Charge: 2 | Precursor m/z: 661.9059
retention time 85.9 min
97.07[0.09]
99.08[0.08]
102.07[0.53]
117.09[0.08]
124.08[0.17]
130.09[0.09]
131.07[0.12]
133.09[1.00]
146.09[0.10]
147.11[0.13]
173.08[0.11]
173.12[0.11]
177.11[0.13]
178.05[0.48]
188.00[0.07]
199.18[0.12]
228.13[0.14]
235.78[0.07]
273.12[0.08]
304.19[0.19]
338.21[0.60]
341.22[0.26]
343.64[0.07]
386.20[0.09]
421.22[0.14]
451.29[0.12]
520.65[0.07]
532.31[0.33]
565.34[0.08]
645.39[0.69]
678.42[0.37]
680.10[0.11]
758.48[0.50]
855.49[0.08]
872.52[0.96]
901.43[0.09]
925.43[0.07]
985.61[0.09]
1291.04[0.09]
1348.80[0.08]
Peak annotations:
* 130.09 = y1-NH3
* 147.11 = y1
* 228.13 = internal-LN
* 273.12 = internal-SNA
* 338.21 = b3
* 341.22 = internal-LLN
* 386.20 = internal-LSNA
* 451.29 = b4
* 532.31 = y5
* 565.34 = b5
* 645.39 = y6
* 678.42 = b6
* 758.48 = y7
* 855.49 = y8-NH3
* 872.52 = y8
* 985.61 = y9
Putative peptide: [Gln->pyro-Glu]-QILLNLLSNAIK - 99%
Modifications: cyclisation to pyroglutamate on the N-terminus
Chemical formula: C61H107N15O17
Monoisotopic mass: 1321.7969 Da
Share of listed intensity explained: 52%
Cleavages seen: 6 of 11
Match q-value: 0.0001
From protein: Circadian input-output histidine kinase CikA (sll1672, P72791)
Taxon: Synechocystis sp.
Measured neutral mass: 1321.797 Da
Order not shown by the fragments: Q1-L3, S8-I11

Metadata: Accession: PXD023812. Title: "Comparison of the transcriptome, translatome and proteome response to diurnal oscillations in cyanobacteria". Material from Synechocystis sp. PCC 6803 substr. GT-I was analysed. Digestion: trypsin. Instrument and fragmentation method: Q Exactive HF, HCD.